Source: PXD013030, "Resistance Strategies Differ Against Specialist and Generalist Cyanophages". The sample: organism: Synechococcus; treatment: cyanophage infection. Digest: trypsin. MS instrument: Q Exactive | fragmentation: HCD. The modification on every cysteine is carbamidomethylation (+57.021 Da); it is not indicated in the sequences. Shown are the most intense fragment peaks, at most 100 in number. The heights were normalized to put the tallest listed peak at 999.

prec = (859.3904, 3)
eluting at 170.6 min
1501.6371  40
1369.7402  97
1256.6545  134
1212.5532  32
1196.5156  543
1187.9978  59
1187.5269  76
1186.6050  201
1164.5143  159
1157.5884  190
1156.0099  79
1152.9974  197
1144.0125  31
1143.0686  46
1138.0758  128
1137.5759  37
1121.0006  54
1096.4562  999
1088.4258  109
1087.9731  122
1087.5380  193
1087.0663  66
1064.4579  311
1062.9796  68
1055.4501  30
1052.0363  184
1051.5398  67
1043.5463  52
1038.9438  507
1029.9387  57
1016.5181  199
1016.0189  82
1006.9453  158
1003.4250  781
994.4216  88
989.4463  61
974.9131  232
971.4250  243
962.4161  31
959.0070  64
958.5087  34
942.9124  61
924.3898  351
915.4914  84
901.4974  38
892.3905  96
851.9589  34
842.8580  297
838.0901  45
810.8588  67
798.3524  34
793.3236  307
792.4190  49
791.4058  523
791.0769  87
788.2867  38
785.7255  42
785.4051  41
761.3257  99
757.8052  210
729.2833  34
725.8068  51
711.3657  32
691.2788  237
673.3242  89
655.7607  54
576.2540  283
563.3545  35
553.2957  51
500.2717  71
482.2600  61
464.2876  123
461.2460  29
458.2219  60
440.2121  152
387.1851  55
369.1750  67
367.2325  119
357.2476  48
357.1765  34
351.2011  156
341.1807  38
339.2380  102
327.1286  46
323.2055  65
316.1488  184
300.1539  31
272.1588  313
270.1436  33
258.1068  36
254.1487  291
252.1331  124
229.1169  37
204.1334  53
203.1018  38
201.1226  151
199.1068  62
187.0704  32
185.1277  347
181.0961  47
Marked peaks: b2 (185.13), internal DA (187.07), internal LS (201.12), internal ID (229.12), b3-H2O (254.15), b3 (272.16), internal IDA (300.15), internal SID (316.15), internal IDAG (357.18), b4-H2O (367.23), internal SIDA (387.19), b5-H2O (482.26), b5 (500.27), b6-H2O (553.30), y5 (576.25), y11++ (655.76), y6 (691.28), b8-H2O (711.37), y13-CH4SO++ (725.81), y13++ (757.81), y14-CH4SO++ (761.33), y14++ (793.32), y15-CH4SO++ (810.86), y15++ (842.86), y16-CH4SO++ (892.39), y16++ (924.39), y17-CH4SO++ (942.91), y8 (962.42), y18-CH4SO++ (971.43), y17++ (974.91), y18-H2O++ (994.42), y18++ (1003.43), y19-CH4SO++ (1006.95), y19-H2O++ (1029.94), y19++ (1038.94), y20-CH4SO++ (1064.46), y20++ (1096.46), b22++ (1153.00), y22-CH4SO++ (1164.51), y22-NH3++ (1188.00), y22++ (1196.52)
Putative peptide: ALSIDAGTYVAGFSNM(ox)RN(deam)DGCSPR
P(correct): 0.85
Other candidates: ALSIDAGTYVAGFSN(deam)M(ox)RNDGCSPR [0.10]
The peaks do not settle the modification site.
Calculated monoisotopic mass: 2575.1431 Da | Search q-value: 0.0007